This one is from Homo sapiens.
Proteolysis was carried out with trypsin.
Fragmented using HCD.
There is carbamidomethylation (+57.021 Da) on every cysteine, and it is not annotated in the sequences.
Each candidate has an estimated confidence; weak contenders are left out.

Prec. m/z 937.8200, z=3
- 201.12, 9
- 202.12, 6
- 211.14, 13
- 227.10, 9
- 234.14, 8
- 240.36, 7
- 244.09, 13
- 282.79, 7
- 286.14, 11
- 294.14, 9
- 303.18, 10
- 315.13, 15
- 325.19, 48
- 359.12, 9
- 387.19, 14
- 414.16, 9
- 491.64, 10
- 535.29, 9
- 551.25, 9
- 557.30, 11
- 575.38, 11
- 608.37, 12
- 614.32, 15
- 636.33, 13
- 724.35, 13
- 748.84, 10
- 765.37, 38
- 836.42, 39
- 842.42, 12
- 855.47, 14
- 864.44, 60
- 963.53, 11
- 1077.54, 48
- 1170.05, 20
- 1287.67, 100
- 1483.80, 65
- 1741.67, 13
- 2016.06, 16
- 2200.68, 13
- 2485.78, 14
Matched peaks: {"b2": 201.12, "PL internal": 211.14, "DQ internal": 244.09, "PLN internal": 325.19, "DDQ internal": 359.12, "b4": 387.19, "y5": 535.29, "y6": 636.33, "y7": 765.37, "y8": 864.44, "y10": 1077.54, "y12": 1287.67, "y14": 1483.80}
Assignment: LSDALAVEDDQVAPVPLNVVETSSSVR at M+1
Conf.: 90%
Mods: none; Backbone bonds with an ion: 9 of 26; Species: Homo sapiens; Order not shown by the fragments: L1-S2, D3-A4, L5-A13, P14-V15, P16-L17, N18-V19, S23-R27